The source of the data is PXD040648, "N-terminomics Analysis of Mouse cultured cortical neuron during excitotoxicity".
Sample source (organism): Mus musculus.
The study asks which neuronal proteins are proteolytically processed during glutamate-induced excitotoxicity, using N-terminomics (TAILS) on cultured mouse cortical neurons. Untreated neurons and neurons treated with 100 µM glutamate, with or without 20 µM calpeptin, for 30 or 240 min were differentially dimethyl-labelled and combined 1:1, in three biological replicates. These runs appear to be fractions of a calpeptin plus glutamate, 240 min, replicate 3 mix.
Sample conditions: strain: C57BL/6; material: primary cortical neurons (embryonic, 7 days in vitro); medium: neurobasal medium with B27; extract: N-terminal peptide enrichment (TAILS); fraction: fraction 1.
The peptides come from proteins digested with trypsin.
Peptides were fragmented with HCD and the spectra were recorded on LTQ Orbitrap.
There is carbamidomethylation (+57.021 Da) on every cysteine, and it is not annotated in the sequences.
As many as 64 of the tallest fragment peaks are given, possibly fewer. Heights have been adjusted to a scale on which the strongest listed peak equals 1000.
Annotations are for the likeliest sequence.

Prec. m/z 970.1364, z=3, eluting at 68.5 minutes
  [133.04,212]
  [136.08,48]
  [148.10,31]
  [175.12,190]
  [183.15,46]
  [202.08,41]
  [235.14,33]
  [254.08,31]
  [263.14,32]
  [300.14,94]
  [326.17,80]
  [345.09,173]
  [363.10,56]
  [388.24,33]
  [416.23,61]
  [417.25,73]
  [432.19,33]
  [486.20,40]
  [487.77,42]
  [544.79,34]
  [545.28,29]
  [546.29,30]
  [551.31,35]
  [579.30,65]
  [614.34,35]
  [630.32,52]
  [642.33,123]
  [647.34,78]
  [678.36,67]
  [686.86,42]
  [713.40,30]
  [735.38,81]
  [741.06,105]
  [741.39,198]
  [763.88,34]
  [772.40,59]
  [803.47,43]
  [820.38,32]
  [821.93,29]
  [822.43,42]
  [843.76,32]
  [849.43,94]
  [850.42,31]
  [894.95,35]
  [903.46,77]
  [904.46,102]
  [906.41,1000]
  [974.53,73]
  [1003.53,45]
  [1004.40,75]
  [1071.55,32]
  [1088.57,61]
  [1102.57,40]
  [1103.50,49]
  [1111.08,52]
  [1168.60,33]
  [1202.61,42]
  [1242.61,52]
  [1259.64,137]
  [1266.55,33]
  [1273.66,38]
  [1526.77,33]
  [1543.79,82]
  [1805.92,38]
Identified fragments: 133.04: immonium C(cam) | 136.08: immonium Y | 175.12: y1+ | 235.14: VY-CO internal | 263.14: VY internal | 326.17: PLD internal | 345.09: b3-H2O+ | 363.10: b3+ | 416.23: CK[+28.0313]V internal | 417.25: y3+ | 432.19: DCK[+28.0313] internal | 486.20: CPLD internal | 487.77: y8++ | 544.79: y9++ | 546.29: y4+ | 579.30: CK[+28.0313]VY internal | 630.32: y11++ | 642.33: PLDCK[+28.0313] internal | 647.34: y5+ | 678.36: y12-NH3++ | 686.86: y12++ | 735.38: y13-NH3++ | 763.88: y14-NH3++ | 772.40: y14++ | 803.47: y6+ | 821.93: y15++ | 822.43: y15++ isotope | 894.95: y16-NH3++ | 903.46: y16++ | 974.53: y8+ | 1071.55: y9-NH3+ | 1088.57: y9+ | 1102.57: y19-NH3++ | 1103.50: b9+ | 1111.08: y19++ | 1168.60: y20++ | 1202.61: y10+ | 1242.61: y11-NH3+ | 1259.64: y11+ | 1266.55: b10+ | 1273.66: y22++ | 1526.77: y14-NH3+ | 1543.79: y14+ | 1805.92: y16+
Leading candidate: DSCPLDCK[+28.0313]VYVGNLGNNGNK[+28.0313]TELER (0.90)
Modified residues: dimethylation on K8 and dimethylation on K20
Calculated monoisotopic mass: 2907.3855 Da
Share of listed intensity explained: 57%
Bond coverage: 16 of 24
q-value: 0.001
From protein: Serine/arginine-rich splicing factor 3 (Srsf3, P84104)
Protein positions: 4-28
Organism: Mus musculus
Precursor neutral mass: 2907.387 Da
Order taken from the database: D1-C3, P4-L5, C7-V9, G12-N13, G18-N19, L23-E24